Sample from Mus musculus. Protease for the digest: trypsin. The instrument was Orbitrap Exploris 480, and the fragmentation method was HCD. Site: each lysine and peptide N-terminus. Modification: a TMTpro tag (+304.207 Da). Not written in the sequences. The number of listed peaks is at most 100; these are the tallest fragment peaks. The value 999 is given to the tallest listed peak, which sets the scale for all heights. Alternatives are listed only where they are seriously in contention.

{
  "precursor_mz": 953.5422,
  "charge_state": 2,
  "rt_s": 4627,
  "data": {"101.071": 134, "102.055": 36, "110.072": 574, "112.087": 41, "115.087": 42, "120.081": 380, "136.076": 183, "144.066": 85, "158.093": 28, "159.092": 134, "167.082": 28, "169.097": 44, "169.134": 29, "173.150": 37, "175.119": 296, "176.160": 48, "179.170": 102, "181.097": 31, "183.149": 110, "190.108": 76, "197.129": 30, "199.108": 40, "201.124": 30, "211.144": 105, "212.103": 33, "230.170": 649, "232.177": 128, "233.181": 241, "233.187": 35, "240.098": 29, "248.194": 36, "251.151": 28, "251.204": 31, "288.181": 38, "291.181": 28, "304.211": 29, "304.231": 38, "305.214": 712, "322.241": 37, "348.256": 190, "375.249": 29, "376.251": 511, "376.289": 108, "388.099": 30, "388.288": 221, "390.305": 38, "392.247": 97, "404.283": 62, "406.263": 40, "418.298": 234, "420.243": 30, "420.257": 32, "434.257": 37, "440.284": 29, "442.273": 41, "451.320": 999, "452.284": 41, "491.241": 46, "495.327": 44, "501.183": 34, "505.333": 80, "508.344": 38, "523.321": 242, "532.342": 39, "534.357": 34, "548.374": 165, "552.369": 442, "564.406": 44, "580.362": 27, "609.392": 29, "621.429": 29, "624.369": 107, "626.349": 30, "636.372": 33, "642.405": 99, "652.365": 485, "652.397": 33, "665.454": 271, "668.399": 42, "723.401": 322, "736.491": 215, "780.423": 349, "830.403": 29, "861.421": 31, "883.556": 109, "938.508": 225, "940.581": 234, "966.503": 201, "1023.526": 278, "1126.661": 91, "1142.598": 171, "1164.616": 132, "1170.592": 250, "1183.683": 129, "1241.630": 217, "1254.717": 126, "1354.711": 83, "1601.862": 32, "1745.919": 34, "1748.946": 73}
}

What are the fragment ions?
451.320  y1
552.369  y2
665.454  y3
736.491  y4
883.556  y5
940.581  y6
1126.661  y7
1183.683  y8
1254.717  y9
376.251  b1
523.321  b2
652.365  b3
723.401  b4
780.423  b5
966.503  b6
1023.526  b7
1170.592  b8
1241.630  b9
1354.711  b10
534.357  y2-H2O
348.256  a1
495.327  a2
624.369  a3
938.508  a6
1142.598  a8
102.055  immonium E
120.081  immonium F
159.092  immonium W
305.214  tag ion

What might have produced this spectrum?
{"AFEAGWGFALTK": "99%"}

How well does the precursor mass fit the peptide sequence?
theoretical_mz=953.5396; error=+2.8 ppm.

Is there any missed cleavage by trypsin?
No site was missed.

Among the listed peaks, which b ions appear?
b1, b2, b3, b4, b5, b6, b7, b8, b9 and b10.

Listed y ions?
y1, y2, y3, y4, y5, y6, y7, y8 and y9.